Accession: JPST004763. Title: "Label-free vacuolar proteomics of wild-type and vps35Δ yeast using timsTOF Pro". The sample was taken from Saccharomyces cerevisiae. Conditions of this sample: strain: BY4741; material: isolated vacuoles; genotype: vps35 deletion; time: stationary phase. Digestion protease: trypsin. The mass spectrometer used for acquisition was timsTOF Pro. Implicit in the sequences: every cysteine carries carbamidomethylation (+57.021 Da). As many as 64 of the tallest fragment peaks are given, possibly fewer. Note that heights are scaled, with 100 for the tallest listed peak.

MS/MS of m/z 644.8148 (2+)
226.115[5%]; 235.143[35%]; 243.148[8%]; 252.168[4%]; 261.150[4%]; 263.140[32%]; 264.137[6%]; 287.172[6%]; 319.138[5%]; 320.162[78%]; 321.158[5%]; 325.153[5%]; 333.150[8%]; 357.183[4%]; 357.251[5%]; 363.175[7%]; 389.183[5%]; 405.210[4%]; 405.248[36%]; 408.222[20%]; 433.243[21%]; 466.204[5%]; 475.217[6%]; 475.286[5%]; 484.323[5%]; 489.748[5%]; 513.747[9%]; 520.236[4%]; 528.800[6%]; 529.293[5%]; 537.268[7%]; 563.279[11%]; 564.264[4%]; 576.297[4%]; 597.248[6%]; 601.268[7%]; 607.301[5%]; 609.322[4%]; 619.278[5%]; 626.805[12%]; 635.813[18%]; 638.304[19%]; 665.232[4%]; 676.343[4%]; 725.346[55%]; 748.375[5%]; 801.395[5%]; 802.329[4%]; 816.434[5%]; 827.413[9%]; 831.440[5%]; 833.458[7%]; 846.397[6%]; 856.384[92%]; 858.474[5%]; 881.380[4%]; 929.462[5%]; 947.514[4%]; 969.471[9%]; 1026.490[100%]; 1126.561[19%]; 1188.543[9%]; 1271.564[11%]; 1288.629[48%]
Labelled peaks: {"408.22": "y3 +FNK", "537.27": "y4 +E", "638.30": "y5 +T", "725.35": "y6 +S", "363.18": "y6 2+", "856.38": "y7 +M", "969.47": "y8 +I", "1026.49": "y9 +G", "513.75": "y9 2+", "563.28": "y10 2+ +V", "263.14": "b2 +YV", "320.16": "b3 +G", "433.24": "b4 +I", "520.24": "y4-NH3", "235.14": "a2", "405.25": "a4", "635.81": "precursor-H2O 2+", "389.18": "internal GIMS"}
Match: YVGIMSTEFNK
Chance of being right: 0.99
Also possible: nothing close
Formula: C58H89N13O18S | Calculated monoisotopic mass: 1287.6169 Da | Precursor mass error: -1.5 ppm | Backbone bonds with an ion: 8 of 10 | Protein: Periplasmic acid trehalase ATH1 (ATH1, P48016) | Location: 407-417 | Protein's organism: Saccharomyces cerevisiae | Order not shown by the fragments: F9-K11